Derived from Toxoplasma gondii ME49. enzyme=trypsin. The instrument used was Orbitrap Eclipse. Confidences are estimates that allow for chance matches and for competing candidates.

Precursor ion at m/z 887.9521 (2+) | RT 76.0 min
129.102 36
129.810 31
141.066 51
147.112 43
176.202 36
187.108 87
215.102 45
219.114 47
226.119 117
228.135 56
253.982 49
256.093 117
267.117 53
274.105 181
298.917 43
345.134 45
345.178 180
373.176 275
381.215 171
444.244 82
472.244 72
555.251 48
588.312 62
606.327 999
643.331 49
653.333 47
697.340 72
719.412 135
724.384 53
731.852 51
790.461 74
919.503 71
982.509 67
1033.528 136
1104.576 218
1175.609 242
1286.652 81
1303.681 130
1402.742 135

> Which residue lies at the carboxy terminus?
K, lysine.

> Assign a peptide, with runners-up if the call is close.
* GTDVVQAANEALPQFSK	99%

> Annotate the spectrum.
129.10: y1-H2O+
141.07: b2-H2O+
147.11: y1+
187.11: DV-CO internal
215.10: DV internal
226.12: PQ internal
228.14: VQ internal
256.09: b3-H2O+
274.11: b3+
345.18: a4+
373.18: b4+
381.22: y3+
472.24: b5+
588.31: y11++
606.33: y5+
643.33: y12-H2O++
653.33: b7-H2O+
719.41: y6+
790.46: y7+
919.50: y8+
1033.53: y9+
1104.58: y10+
1175.61: y11+
1286.65: y12-NH3+
1303.68: y12+
1402.74: y13+

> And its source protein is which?
Sodium/hydrogen exchanger NHE2 (TGME49_299060, A0A125YQE3), residues 491 to 507.

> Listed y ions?
y1, y3, y5, y6, y7, y8, y9, y10, y11, y12 and y13.